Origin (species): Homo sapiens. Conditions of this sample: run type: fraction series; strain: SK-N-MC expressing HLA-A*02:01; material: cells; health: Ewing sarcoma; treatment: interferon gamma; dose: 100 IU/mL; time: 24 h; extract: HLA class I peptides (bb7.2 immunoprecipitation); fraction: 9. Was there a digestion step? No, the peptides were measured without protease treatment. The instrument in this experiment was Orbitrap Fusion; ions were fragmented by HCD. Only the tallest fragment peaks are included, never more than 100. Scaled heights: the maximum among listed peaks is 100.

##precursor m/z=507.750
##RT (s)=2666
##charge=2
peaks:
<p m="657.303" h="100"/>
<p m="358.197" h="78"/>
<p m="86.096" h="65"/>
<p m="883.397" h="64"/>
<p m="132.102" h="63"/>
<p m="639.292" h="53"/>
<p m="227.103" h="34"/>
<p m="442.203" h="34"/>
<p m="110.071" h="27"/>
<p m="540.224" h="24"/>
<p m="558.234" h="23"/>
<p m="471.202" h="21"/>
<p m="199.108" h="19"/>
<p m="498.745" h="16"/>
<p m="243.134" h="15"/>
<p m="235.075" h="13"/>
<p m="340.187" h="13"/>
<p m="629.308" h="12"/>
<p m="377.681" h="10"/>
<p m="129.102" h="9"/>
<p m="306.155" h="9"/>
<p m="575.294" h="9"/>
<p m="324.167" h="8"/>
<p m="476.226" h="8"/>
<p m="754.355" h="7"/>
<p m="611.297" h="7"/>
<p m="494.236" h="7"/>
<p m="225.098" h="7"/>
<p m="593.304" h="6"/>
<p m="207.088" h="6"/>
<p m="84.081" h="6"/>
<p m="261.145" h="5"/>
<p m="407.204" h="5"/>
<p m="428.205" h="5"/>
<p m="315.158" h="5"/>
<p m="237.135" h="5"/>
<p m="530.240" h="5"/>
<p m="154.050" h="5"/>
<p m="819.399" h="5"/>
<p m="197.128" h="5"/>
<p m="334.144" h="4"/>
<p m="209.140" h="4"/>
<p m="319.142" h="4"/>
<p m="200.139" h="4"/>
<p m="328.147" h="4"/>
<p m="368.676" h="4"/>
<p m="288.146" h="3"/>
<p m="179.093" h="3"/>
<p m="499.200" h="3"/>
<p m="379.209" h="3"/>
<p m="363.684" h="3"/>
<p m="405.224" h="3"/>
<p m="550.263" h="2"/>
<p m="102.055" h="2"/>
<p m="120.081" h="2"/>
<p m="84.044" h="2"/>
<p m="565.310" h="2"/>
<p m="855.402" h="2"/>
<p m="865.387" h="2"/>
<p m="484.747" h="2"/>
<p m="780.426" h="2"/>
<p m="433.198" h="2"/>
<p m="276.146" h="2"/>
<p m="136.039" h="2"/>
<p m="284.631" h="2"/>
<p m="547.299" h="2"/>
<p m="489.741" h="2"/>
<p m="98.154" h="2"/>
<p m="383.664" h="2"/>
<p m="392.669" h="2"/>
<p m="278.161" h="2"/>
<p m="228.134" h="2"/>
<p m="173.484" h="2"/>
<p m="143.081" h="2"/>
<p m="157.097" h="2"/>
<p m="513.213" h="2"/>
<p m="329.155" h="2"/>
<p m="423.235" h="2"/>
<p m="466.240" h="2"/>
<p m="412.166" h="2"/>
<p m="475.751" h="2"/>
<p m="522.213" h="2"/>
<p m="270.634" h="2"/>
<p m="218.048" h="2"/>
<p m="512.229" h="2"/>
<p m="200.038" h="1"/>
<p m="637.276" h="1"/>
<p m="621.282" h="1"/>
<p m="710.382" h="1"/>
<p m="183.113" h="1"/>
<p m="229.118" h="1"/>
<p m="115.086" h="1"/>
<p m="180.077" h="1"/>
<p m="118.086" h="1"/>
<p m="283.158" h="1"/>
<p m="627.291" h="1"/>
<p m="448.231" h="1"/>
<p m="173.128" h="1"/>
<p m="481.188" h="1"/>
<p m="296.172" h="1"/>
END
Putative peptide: SM(+15.99)VHSVPEL
ID confidence: 99%
Other contenders: none close
Formula: C43H71N11O15S | Calculated mass: 1013.4852 Da | Backbone bonds with an ion: 7 of 8 | Species: Homo sapiens | Measured neutral mass: 1013.485 Da
What each peak is:
m/z 657.30: b6
m/z 358.20: y3
m/z 86.10: immonium L/I
m/z 883.40: b8
m/z 132.10: y1
m/z 639.29: b6-H2O
m/z 227.10: b4-H2O^2+
m/z 442.20: b8^2+
m/z 110.07: immonium H
m/z 540.22: b5-H2O
m/z 558.23: b5
m/z 471.20: b4
m/z 498.75: p-H2O^2+
m/z 243.13: y2-H2O
m/z 235.08: b2
m/z 340.19: y3-H2O
m/z 629.31: a6
m/z 377.68: b7^2+
m/z 306.16: internal-VHS-H2O
m/z 324.17: internal-VHS
m/z 754.36: b7
m/z 494.24: b5-CH4SO
m/z 225.10: internal-HS
m/z 593.30: b6-CH4SO
m/z 207.09: internal-HS-H2O
m/z 261.15: y2
m/z 407.20: b4-CH4SO
m/z 237.14: internal-VH
m/z 530.24: a5
m/z 819.40: b8-CH4SO
m/z 197.13: internal-VP
m/z 334.14: b3
m/z 209.14: internal-VH-CO
m/z 368.68: b7-H2O^2+
m/z 102.06: immonium E
m/z 84.04: immonium E-H2O
m/z 855.40: a8
m/z 865.39: b8-H2O
m/z 780.43: y7
m/z 433.20: b8-H2O^2+
m/z 329.16: b6^2+
m/z 423.24: internal-VHSV
m/z 475.75: p-CH4SO^2+